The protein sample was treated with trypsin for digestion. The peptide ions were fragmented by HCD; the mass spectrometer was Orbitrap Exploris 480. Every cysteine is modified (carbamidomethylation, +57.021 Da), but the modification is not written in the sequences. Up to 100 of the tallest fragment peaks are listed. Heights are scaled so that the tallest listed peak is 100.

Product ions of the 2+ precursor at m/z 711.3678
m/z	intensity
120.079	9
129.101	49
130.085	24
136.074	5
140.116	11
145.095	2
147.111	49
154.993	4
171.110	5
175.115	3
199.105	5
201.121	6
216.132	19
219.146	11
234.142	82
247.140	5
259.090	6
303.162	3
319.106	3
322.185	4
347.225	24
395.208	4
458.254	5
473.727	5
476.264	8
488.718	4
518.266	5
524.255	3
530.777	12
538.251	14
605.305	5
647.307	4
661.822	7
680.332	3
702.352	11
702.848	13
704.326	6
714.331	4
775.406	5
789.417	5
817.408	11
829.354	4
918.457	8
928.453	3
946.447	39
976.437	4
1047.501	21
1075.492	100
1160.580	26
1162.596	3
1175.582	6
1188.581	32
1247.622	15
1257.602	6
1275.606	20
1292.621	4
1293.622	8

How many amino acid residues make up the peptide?
The peptide is 12 residues long.

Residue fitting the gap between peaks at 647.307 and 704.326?
The distance between the peaks is 57.019, which fits the residue mass of glycine (G), 57.021.

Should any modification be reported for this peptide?
Modifications to report: none.

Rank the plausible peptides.
VFDREGLEELSK
Est. probability: 99%

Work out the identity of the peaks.
1075.492,b9+
234.142,y2+
147.111,y1+
129.101,y1-H2O+
946.447,b8+
1188.581,b10+
1160.580,a10+
130.085,y1-NH3+
347.225,y3+
1047.501,a9+
1275.606,b11+
216.132,y2-H2O+
538.251,b9++
702.848,p-NH3++
530.777,y9++
702.352,p-H2O++
817.408,b7+
219.146,a2+
120.079,F immonium
918.457,a8+
476.264,y4+
661.822,y11++
1257.602,b11-H2O+
1175.582,y10+
201.121,int(LS)
259.090,int(EE)
704.326,b6+
171.110,int(GL)
473.727,b8++
458.254,y4-H2O+
518.266,b4+
775.406,y7+
247.140,b2+
605.305,y5+
789.417,a7+
647.307,b5+
928.453,b8-H2O+

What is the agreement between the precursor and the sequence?
Theory gives m/z 711.3672; the error is then +0.9 ppm.

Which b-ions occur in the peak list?
b2, b4, b5, b6, b7, b8, b9, b10 and b11.

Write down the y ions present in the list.
y1, y2, y3, y4, y5, y7, y9, y10 and y11.

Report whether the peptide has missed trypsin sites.
1 left uncut: after R4.